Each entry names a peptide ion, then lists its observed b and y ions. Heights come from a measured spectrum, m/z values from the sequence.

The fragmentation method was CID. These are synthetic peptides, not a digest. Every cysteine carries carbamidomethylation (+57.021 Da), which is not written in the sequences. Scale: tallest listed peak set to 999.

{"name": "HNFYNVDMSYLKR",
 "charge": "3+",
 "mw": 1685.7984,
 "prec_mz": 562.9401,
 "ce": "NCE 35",
 "mz": [175.119, 252.109, 281.624, 290.184, 303.214, 333.700, 338.646, 388.180, 399.178, 399.221, 416.298, 445.693, 456.734, 506.268, 511.213, 554.729, 579.361, 636.261, 644.821, 666.393, 676.284, 692.803, 718.356, 775.352, 775.377, 797.434, 890.379, 912.461, 1011.529, 1021.420, 1108.452, 1125.572, 1271.515, 1288.635, 1384.599],
 "I": [36, 91, 19, 43, 51, 97, 31, 37, 432, 432, 150, 33, 112, 70, 10, 19, 231, 12, 87, 454, 410, 4, 570, 999, 999, 257, 397, 316, 33, 31, 25, 23, 11, 9, 13],
 "label": ["y1", "b2", "b4²⁺", "y4²⁺", "y2", "y5²⁺", "b5²⁺", "b6²⁺", "b3", "y6²⁺", "y3", "b7²⁺", "y7²⁺", "y8²⁺", "b8²⁺", "b9²⁺", "y4", "b10²⁺", "y10²⁺", "y5", "b5", "b11²⁺", "y11²⁺", "b6", "y12²⁺", "y6", "b7", "y7", "y8", "b8", "b9", "y9", "b10", "y10", "b11"]}

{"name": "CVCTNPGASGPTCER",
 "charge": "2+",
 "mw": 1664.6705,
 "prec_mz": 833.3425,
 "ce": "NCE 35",
 "mz": [260.106, 304.162, 420.137, 464.192, 516.232, 521.185, 565.240, 573.254, 635.228, 662.293, 703.793, 719.314, 732.280, 789.302, 806.346, 860.339, 877.383, 934.405, 947.371, 1004.392, 1031.458, 1101.445, 1145.500, 1202.493, 1246.548, 1362.524, 1406.579, 1491.566],
 "I": [20, 14, 80, 31, 11, 29, 6, 12, 202, 86, 116, 234, 18, 35, 292, 99, 69, 58, 87, 38, 999, 2, 134, 15, 85, 13, 73, 13],
 "label": ["b2", "y2", "b3", "y3", "y10²⁺", "b4", "y4", "y11²⁺", "b5", "y5", "y13²⁺", "y6", "b6", "b7", "y7", "b8", "y8", "y9", "b9", "b10", "y10", "b11", "y11", "b12", "y12", "b13", "y13", "b14"]}

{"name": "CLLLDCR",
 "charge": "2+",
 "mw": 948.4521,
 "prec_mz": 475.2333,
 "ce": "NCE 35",
 "mz": [175.119, 274.122, 282.134, 335.150, 338.676, 387.206, 450.177, 500.290, 563.261, 615.317, 676.345, 775.348, 789.429],
 "I": [14, 379, 3, 335, 20, 519, 345, 129, 639, 213, 999, 14, 13],
 "label": ["y1", "b2", "y4²⁺", "y2", "y5²⁺", "b3", "y3", "b4", "y4", "b5", "y5", "b6", "y6"]}

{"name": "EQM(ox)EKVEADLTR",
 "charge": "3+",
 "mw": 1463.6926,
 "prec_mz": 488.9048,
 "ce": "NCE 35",
 "mz": [175.119, 195.129, 252.642, 258.108, 276.167, 288.161, 352.682, 381.179, 389.251, 402.217, 405.144, 445.700, 466.264, 481.218, 504.278, 530.785, 534.186, 538.732, 575.315, 595.274, 604.303, 662.281, 668.332, 704.357, 761.350, 803.426, 890.392, 1060.563],
 "I": [71, 21, 44, 29, 341, 222, 144, 34, 337, 112, 100, 82, 433, 45, 706, 348, 8, 14, 999, 63, 642, 17, 15, 518, 21, 13, 11, 6],
 "label": ["y1", "y3²⁺", "y4²⁺", "b2", "y2", "y5²⁺", "y6²⁺", "b6²⁺", "y3", "y7²⁺", "b3", "b7²⁺", "y8²⁺", "b8²⁺", "y4", "y9²⁺", "b4", "b9²⁺", "y5", "b10²⁺", "y10²⁺", "b5", "y11²⁺", "y6", "b6", "y7", "b7", "y9"]}

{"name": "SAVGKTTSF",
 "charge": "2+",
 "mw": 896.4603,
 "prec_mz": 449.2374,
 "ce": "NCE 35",
 "mz": [159.076, 166.086, 222.134, 253.118, 258.145, 272.658, 315.166, 323.182, 354.166, 366.698, 370.203, 405.721, 443.261, 455.214, 544.309, 583.309, 640.330, 645.357, 732.389, 739.398, 810.436],
 "I": [264, 82, 1, 70, 253, 1, 27, 1, 7, 18, 999, 29, 13, 3, 13, 53, 885, 68, 182, 937, 6],
 "label": ["b2", "y1", "b5²⁺", "y2", "b3", "b6²⁺", "b4", "b7²⁺", "y3", "b8²⁺", "y7²⁺", "y8²⁺", "b5", "y4", "b6", "y5", "y6", "b7", "b8", "y7", "y8"]}

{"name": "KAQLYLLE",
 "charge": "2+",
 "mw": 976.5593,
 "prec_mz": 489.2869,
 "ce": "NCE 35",
 "mz": [148.060, 200.139, 221.145, 261.145, 302.676, 328.198, 374.229, 441.282, 537.292, 604.345, 650.376, 717.429, 778.435, 830.513, 849.472],
 "I": [310, 20, 1, 477, 4, 94, 360, 279, 272, 649, 147, 917, 25, 999, 5],
 "label": ["y1", "b2", "b4²⁺", "y2", "b5²⁺", "b3", "y3", "b4", "y4", "b5", "y5", "b6", "y6", "b7", "y7"]}

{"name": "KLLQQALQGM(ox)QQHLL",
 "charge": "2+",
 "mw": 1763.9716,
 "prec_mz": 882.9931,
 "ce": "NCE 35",
 "mz": [355.270, 382.245, 398.258, 462.287, 483.329, 510.303, 542.284, 564.316, 611.388, 628.345, 638.362, 682.425, 692.374, 705.862, 760.904, 762.404, 785.397, 795.509, 817.446, 818.946, 842.419, 923.567, 970.477, 980.589, 1083.562, 1127.624, 1154.599, 1255.683, 1282.657, 1383.741, 1410.716, 1520.800, 1523.800, 1633.884, 1636.884],
 "I": [31, 72, 3, 6, 26, 26, 6, 5, 38, 12, 40, 107, 21, 35, 568, 77, 260, 260, 999, 84, 601, 254, 90, 44, 168, 60, 145, 61, 62, 132, 37, 2, 27, 1, 8],
 "label": ["b3", "y3", "b7²⁺", "b8²⁺", "b4", "y4", "y9²⁺", "b10²⁺", "b5", "b11²⁺", "y5", "b6", "b12²⁺", "y12²⁺", "b13²⁺", "y13²⁺", "y6", "b7", "b14²⁺", "y14²⁺", "y7", "b8", "y8", "b9", "y9", "b10", "y10", "b11", "y11", "b12", "y12", "b13", "y13", "b14", "y14"]}

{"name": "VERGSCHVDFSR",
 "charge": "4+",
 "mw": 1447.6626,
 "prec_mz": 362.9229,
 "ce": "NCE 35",
 "mz": [131.579, 175.119, 193.113, 205.113, 221.624, 229.118, 254.129, 262.151, 265.140, 276.126, 307.473, 309.148, 312.161, 336.484, 345.155, 347.491, 355.491, 380.690, 385.219, 396.514, 407.524, 409.219, 413.685, 442.241, 450.539, 460.706, 463.219, 504.222, 520.733, 524.246, 529.273, 532.733, 623.315, 689.304, 760.374, 826.362],
 "I": [1, 3, 1, 1, 1, 8, 1, 9, 1, 8, 1, 10, 17, 1, 2, 59, 2, 3, 1, 1, 135, 40, 95, 1, 999, 11, 3, 3, 10, 62, 1, 4, 12, 4, 1, 1],
 "label": ["y2²⁺", "y1", "b3²⁺", "y3²⁺", "b4²⁺", "b2", "y6³⁺", "y2", "b5²⁺", "b7³⁺", "y7³⁺", "b8³⁺", "y5²⁺", "y8³⁺", "b6²⁺", "b9³⁺", "y9³⁺", "y6²⁺", "b3", "b10³⁺", "y10³⁺", "y3", "b7²⁺", "b4", "y11³⁺", "y7²⁺", "b8²⁺", "y8²⁺", "b9²⁺", "y4", "b5", "y9²⁺", "y5", "b6", "y6", "b7"]}

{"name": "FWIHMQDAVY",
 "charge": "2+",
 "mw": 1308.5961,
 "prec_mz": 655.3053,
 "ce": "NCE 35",
 "mz": [281.150, 334.155, 352.187, 358.173, 422.202, 432.189, 447.239, 467.214, 479.716, 488.731, 515.234, 564.768, 581.771, 584.298, 595.272, 715.338, 726.313, 843.397, 863.372, 958.424, 976.456, 1029.461, 1128.530, 1162.535],
 "I": [60, 34, 5, 96, 3, 1, 6, 7, 27, 1, 316, 999, 6, 23, 9, 16, 13, 95, 17, 44, 36, 320, 376, 1],
 "label": ["y2", "b2", "y3", "b5²⁺", "b6²⁺", "y7²⁺", "b3", "y4", "b7²⁺", "y8²⁺", "b8²⁺", "b9²⁺", "y9²⁺", "b4", "y5", "b5", "y6", "b6", "y7", "b7", "y8", "b8", "b9", "y9"]}